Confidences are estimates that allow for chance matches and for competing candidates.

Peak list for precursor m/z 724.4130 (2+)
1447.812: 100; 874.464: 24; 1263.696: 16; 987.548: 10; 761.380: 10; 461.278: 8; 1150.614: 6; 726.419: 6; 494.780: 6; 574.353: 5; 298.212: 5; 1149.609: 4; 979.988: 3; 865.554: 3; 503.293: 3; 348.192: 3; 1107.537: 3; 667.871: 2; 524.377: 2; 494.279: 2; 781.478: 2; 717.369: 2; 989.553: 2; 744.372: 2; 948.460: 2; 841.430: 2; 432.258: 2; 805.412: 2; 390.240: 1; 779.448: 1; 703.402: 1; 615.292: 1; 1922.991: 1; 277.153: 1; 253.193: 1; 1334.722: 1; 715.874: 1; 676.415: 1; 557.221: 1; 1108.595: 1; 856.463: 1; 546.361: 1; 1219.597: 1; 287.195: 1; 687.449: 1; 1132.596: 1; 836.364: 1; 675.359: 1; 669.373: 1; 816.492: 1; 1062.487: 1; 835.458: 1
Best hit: IALYIIEEAERK 99%
Modified residues: none | Mass error: +2.2 ppm | Precursor neutral mass: 1446.811 Da | Order not shown by the fragments: E10-K12
Fragment ions: 298.212 is b3, 348.192 is int(ALY), 390.240 is int(LYI), 432.258 is y3, 461.278 is b4, 494.279 is y8^2, 503.293 is y4, 574.353 is b5, 667.871 is y11^2, 687.449 is b6, 761.380 is y6, 816.492 is b7, 856.463 is y7-H2O, 874.464 is y7, 987.548 is y8, 1132.596 is y9-H2O, 1150.614 is y9, 1263.696 is y10, 1334.722 is y11, 1447.812 is precursor

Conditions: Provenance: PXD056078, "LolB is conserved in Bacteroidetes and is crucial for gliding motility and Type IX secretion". The sample under study is from Flavobacterium johnsoniae. The digest was prepared with trypsin. What were the spectra measured on? timsTOF Pro.